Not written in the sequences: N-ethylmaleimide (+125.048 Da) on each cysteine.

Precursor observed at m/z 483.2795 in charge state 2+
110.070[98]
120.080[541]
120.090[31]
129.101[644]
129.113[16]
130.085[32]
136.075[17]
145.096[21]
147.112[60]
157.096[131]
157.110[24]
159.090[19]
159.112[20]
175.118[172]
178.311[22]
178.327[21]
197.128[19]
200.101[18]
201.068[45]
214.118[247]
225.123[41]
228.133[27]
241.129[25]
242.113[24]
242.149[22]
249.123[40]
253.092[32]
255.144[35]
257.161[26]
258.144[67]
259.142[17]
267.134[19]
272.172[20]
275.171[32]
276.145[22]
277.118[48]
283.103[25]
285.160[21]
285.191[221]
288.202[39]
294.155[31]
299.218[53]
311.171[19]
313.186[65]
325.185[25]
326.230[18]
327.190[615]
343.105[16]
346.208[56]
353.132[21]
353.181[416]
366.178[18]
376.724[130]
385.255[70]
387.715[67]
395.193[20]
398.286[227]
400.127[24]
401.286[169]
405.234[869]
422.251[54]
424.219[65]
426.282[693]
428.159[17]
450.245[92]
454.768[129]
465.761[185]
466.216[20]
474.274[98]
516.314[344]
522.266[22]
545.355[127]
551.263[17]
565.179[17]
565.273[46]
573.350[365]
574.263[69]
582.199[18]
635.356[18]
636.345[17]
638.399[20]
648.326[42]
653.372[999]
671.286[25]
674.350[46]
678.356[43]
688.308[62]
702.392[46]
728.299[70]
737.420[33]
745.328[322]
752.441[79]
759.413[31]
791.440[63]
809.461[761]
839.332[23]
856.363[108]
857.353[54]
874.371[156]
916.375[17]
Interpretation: GVGVHDLIR (confidence 0.99)
Mods: none | Formula: C42H72N14O12 | Intensity explained: 55% | Precursor neutral mass: 964.544 Da | Residues whose order the peaks leave open: none
Identified fragments: imm H at 110.070 | a(2) at 129.101 | imm R at 129.113 | b(2) at 157.096 | y(1)-18 at 157.110 | y(1) at 175.118 | b(3) at 214.118 | int(HD) at 253.092 | a(4) at 285.191 | y(2) at 288.202 | int(GVH) at 294.155 | b(4) at 313.186 | y(5)(2+) at 327.190 | int(HDL) at 366.178 | y(6)(2+) at 376.724 | y(3) at 401.286 | y(7)(2+) at 405.234 | a(5) at 422.251 | b(5) at 450.245 | y(8)(2+) at 454.768 | precursor-18(2+) at 474.274 | y(4) at 516.314 | b(6) at 565.273 | y(5)-18 at 635.356 | y(5)-17 at 636.345 | y(5) at 653.372 | b(7) at 678.356 | y(6) at 752.441 | b(8) at 791.440 | y(7) at 809.461

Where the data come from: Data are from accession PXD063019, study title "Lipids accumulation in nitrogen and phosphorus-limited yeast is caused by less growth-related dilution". The study covers Yarrowia lipolytica and Rhodotorula toruloides. Recorded for this sample: strain: IFO0880; material: cells; method: label-free data-dependent acquisition, Orbitrap Fusion Lumos. Cleaved with trypsin. The technique used to fragment the peptides was HCD.